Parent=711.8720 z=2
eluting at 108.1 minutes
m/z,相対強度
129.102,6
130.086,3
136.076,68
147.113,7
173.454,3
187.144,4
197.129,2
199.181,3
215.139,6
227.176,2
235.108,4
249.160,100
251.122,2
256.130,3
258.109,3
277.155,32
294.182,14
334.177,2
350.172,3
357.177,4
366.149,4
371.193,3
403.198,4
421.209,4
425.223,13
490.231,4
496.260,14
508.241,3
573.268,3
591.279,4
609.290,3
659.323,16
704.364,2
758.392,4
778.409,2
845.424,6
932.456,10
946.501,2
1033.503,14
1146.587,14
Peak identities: 147.113 [y1], 294.182 [y2], 425.223 [y3], 496.260 [y4], 659.323 [y5], 758.392 [y6], 845.424 [y7], 932.456 [y8], 1033.503 [y9], 1146.587 [y10], 277.155 [b2], 129.102 [y1-H2O], 130.086 [y1-NH3], 249.160 [a2], 187.144 [internal LT-CO], 197.129 [internal LT-H2O], 199.181 [internal IL-CO], 215.139 [internal LT], 227.176 [internal IL], 235.108 [internal YA], 334.177 [internal VYA], 350.172 [internal SVY], 366.149 [internal YAM], 421.209 [internal SVYA], 136.076 [imm. Y]
Matches:
#1 YILTSSVYAMFK	0.99
Modifications: none | Monoisotopic mass: 1421.7265 Da | Mass error: +2.1 ppm | Backbone bonds with an ion: 10 of 11 | From protein: LytR/CpsA/Psr regulator C-terminal domain-containing protein (HMPREF0397_1146, D5RD61) | Organism: Fusobacterium nucleatum | Precursor neutral mass: 1421.729 Da | Residues the ladder does not order: Y1-I2

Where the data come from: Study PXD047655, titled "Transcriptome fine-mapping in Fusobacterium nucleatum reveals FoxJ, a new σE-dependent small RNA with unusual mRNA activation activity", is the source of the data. Sample: Fusobacterium nucleatum subsp. nucleatum ATCC 23726. Recorded for this sample: strain: ATCC 23726; material: cells; genome: NZ_CP028109.1. Cleavage enzyme: trypsin. These are HCD spectra acquired on Orbitrap Fusion.